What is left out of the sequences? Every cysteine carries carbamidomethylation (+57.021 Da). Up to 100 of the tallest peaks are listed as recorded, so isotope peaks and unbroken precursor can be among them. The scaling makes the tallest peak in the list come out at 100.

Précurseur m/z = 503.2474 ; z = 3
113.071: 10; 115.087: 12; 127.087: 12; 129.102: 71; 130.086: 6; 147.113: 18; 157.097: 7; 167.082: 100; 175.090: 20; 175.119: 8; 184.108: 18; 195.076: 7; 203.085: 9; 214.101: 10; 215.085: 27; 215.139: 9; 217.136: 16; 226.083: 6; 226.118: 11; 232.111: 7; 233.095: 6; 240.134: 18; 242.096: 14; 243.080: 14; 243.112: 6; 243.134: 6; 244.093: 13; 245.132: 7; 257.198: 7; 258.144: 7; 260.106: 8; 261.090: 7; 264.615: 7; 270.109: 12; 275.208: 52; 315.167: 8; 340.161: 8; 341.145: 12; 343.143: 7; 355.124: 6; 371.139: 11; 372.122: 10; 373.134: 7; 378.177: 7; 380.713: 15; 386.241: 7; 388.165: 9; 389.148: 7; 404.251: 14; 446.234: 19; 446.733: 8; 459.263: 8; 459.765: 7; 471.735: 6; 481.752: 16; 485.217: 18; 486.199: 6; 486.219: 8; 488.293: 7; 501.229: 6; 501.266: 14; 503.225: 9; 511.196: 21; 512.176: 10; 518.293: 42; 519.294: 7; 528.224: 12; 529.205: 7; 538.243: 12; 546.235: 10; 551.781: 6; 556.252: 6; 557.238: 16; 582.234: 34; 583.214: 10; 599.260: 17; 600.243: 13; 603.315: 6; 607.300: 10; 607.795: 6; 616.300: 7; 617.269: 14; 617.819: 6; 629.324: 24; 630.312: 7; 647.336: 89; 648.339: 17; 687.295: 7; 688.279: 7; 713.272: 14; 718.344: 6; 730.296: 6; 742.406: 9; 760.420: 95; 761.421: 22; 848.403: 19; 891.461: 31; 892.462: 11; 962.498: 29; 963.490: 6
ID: QMER[+0.9840]AMLENEKK
Reliability: confident, 99%
Alternatives: none found
Modifications: citrullination on R4
Elemental formula: C61H106N18O22S2
Theoretical neutral mass: 1506.7170 Da
From protein: Moesin (MSN, P26038)
Residues: 317-328
Protein's organism: Homo sapiens
Observed mass: 1506.720 Da
Peak assignments:
  760.420 y6
  647.336 y5
  129.102 y1-H2O
  275.208 y2
  518.293 y4
  891.461 y7
  962.498 y8
  629.324 y5-H2O
  761.421 y6 isotope
  175.090 AM-CO internal
  446.234 y7++
  240.134 EK-H2O internal
  147.113 y1
  599.260 b5-H2O
  648.339 y5 isotope
  481.752 y8++
  217.136 ML-CO internal
  380.713 y6++
  404.251 y3
  243.080 b2-NH3
  617.269 b5
  501.266 y4-NH3
  242.096 b2-H2O
  244.093 EN internal
  600.243 b5-NH3
  528.224 b4-H2O
  892.462 y7 isotope
  371.139 b3-H2O
  546.235 b4
  372.122 b3-NH3
  215.139 LE-CO internal
  203.085 AM internal
  742.406 y6-H2O
  315.167 y5-H2O++
  260.106 b2
  446.733 y7++ isotope
  486.219 LENE internal
  386.241 y3-H2O
  264.615 b4-H2O++
  245.132 ML internal
  519.294 y4 isotope
  616.300 y10-NH3++
  258.144 EK internal
  630.312 y5-NH3
  389.148 b3
  529.205 b4-NH3
  373.134 ENE internal
  261.090 ME internal
  257.198 y2-H2O
  232.111 a2
  243.134 LE internal
  130.086 y1-NH3
  226.083 EN-H2O internal
  233.095 ME-CO internal
  501.229 ENEK internal
  730.296 b6-H2O
  355.124 ENE-H2O internal
  551.781 y9-NH3++

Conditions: Organism of origin: Homo sapiens. Conditions of this sample: clinical group: histologically normal; time: adult; material: spinal cord; extract: basic reversed-phase peptide fractionation; method: basic reversed-phase fractionation, LTQ Orbitrap Elite; fraction: 17. Proteolytic enzyme: trypsin. Spectra were acquired by HCD fragmentation.